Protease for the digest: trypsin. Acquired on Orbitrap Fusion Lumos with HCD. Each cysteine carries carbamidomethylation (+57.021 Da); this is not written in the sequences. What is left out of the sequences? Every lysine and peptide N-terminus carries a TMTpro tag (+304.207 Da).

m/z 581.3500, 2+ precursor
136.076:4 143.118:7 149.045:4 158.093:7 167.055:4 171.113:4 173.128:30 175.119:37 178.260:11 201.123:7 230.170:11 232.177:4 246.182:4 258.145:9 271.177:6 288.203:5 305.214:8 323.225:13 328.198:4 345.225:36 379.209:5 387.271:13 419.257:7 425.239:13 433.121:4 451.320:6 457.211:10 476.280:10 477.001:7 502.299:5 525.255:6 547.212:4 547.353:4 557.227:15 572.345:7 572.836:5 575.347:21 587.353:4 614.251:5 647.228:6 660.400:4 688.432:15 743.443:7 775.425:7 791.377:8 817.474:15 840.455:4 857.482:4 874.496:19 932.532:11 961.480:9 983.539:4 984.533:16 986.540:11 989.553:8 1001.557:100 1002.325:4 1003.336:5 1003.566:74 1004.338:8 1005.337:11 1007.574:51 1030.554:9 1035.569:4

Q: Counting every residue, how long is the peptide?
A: It contains 8 residues.

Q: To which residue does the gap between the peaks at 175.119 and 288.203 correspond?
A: The gap comes to 113.084. The residue that fits is leucine or isoleucine (L/I), residue mass 113.084.

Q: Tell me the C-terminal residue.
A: R, arginine.

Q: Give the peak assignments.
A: 175.12 [y1 +R], 288.20 [y2 +I], 345.23 [y3 +G], 587.35 [y5 +LE], 743.44 [y7 +GV], 419.26 [b1 +N], 476.28 [b2 +G], 575.35 [b3 +V], 688.43 [b4 +L], 817.47 [b5 +E], 874.50 [b6 +G], 158.09 [y1-17], 271.18 [y2-17], 328.20 [y3-17], 547.35 [a3], 572.35 [parent-18(2+)], 572.84 [parent-17(2+)], 305.21 [whole tag]

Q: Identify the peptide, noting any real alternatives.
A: NGVLEGIR 99%

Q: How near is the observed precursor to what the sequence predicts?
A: By calculation the m/z is 581.3492, which means an error of +1.4 ppm.

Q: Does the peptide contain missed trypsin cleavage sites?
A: The peptide contains none.

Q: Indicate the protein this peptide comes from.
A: Myosin-2 (Myh2, G3UW82), residues 703 to 710 (not unique: other genes encoding it, 13).

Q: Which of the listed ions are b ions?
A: b1, b2, b3, b4, b5 and b6.